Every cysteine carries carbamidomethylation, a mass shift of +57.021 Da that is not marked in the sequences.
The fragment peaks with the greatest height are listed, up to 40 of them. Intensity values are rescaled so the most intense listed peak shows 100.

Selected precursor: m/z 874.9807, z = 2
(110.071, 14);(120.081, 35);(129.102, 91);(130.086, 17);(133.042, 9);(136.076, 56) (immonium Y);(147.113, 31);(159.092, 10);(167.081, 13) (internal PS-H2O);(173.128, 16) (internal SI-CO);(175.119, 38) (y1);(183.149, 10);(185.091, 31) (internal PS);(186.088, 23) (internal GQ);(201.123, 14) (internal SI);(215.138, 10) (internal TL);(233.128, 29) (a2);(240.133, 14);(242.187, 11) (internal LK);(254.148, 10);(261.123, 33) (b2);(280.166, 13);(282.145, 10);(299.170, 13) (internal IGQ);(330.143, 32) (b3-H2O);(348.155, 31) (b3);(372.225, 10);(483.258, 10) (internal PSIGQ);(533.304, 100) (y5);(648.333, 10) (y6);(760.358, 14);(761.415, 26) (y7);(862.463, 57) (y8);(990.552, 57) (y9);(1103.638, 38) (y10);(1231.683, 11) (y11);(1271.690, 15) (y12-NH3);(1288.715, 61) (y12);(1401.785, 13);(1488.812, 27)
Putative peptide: YPSIGQLKTLDLSGTR [99%]
Calculated mass: 1747.9468 Da | Measured neutral mass: 1747.947 Da

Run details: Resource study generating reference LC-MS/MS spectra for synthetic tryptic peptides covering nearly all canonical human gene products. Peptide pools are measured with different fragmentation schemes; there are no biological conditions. Sample conditions: run type: standard. Fragmentation = HCD. Source: synthetic peptides.